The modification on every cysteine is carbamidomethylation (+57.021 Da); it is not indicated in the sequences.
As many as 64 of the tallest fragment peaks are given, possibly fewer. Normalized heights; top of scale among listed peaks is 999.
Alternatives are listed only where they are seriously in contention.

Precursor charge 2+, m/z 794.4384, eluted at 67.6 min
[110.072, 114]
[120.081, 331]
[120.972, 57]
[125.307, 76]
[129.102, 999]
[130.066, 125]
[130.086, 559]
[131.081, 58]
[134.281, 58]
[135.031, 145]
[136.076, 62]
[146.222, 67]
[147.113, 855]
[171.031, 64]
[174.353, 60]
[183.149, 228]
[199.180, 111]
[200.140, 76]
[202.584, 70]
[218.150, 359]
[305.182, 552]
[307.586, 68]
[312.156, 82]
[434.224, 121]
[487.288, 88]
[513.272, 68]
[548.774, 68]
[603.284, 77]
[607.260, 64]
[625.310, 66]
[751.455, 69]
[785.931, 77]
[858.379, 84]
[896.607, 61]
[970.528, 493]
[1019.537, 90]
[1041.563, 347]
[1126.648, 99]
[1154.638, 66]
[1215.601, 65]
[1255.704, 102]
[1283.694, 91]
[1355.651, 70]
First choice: LLRLGNSTDALESAK (highly likely, 90%)
Formula: C67H118N20O24
Intensity explained: 64%
Backbone bonds with an ion: 6 of 14
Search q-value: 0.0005
Precursor neutral mass: 1586.862 Da
Order not shown by the fragments: L1-D9
Annotation:
y1-H2O 129.102
y1 147.113
y1-NH3 130.086
y3 305.182
b9 970.528
y2 218.150
b10 1041.563
y4 434.224
a2 199.180
a12 1255.704
b12 1283.694
p-NH3++ 785.931
y2-H2O 200.140

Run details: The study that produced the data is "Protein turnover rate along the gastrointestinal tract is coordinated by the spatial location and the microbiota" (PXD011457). Sample: Mus musculus. Experimental condition: fraction: SAX fraction pH 11. Protease: trypsin. The data were collected using HCD fragmentation.